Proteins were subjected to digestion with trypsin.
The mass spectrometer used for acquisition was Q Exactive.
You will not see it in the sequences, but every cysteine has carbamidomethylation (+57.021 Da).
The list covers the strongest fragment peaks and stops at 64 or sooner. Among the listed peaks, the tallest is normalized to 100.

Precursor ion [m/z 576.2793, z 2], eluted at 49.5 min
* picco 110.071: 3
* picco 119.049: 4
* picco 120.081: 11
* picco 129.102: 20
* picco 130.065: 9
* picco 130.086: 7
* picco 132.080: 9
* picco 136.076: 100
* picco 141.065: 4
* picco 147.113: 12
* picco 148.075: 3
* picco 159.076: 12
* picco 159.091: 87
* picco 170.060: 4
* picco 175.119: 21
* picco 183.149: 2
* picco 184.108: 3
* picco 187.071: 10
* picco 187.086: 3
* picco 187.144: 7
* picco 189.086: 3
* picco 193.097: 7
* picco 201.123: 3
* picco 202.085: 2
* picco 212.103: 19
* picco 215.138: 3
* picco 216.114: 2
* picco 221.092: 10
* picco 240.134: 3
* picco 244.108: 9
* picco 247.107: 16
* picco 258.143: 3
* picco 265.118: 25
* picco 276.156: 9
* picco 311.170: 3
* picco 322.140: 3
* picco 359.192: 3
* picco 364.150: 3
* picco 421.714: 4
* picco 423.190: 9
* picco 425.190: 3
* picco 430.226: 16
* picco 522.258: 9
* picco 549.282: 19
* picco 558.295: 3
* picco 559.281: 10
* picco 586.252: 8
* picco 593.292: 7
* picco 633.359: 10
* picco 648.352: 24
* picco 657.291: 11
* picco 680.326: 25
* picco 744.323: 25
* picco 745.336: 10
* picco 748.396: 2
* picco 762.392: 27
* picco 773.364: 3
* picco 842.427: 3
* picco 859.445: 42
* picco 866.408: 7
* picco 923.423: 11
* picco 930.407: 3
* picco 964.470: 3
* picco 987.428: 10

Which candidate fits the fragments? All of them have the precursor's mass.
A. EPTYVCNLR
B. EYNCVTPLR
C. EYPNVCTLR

C fits best. The b and y ion matches total 1 for A, 3 for B and 6 for C.

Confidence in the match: 0.99
Labelled peaks:
175.119	y1
549.282	y4
648.352	y5
762.392	y6
859.445	y7
430.226	y7^2+
842.427	y7-17
421.714	y7-17^2+
586.252	b5-17
265.118	a2
311.170	internal-PNV
136.076	Imm-Y
Apparently also in the isolation window: YGWSAYM[Oxidation]EK/2 at m/z 575.75, with y1 147.113, b2 221.092, y2 276.156, y3 423.190, y5 657.291, y6 744.323, y7 930.407, y8 987.428